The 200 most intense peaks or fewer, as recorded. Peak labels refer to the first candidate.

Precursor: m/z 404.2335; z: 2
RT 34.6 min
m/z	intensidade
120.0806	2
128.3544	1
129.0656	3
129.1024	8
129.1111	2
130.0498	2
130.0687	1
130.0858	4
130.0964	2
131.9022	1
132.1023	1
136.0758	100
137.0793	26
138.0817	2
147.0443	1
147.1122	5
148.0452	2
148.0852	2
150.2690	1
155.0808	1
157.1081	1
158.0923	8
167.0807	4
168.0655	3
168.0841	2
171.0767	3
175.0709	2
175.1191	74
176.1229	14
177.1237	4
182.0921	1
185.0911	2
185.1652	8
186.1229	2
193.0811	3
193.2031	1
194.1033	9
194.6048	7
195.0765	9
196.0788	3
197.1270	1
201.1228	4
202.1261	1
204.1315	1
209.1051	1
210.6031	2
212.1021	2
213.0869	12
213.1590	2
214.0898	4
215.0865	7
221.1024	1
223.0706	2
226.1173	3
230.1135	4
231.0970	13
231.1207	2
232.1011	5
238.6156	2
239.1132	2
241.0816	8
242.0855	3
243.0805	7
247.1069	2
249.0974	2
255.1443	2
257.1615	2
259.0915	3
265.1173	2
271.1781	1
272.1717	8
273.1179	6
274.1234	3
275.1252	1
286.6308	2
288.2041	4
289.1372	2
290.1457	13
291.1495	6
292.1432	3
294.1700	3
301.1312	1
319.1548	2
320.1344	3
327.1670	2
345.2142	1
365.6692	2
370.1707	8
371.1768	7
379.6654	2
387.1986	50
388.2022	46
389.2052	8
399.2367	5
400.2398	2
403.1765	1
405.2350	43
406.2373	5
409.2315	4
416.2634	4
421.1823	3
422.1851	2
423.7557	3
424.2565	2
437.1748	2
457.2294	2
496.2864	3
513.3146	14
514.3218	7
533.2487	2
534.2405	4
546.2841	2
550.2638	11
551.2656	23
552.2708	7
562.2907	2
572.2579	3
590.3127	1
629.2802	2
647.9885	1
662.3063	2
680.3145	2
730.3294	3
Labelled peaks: 175.1191 y_1 +R, 409.2315 y_3 +PH, 271.1781 b_3 +KAA, 399.2367 b_4 +Q, 496.2864 b_5 +P, 157.1081 y_1-H2O, 158.0923 y_1-NH3, 294.1700 y_2-H2O, 176.1229 y_1 isotope, 400.2398 b_4 isotope
Best candidate: KAAQPHR (prob. 40%)
Observed mass: 806.452 Da

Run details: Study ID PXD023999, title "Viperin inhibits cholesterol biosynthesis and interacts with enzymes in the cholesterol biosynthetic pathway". The sample was sourced from Homo sapiens. Sample details: strain: HEK293T; material: cells; genotype: 3x-FLAG-viperin overexpression; treatment: anti-FLAG pull-down; extract: anti-FLAG immunoprecipitation. Peptides were generated by digestion with trypsin. Fragmentation by HCD; spectra measured on Orbitrap Fusion.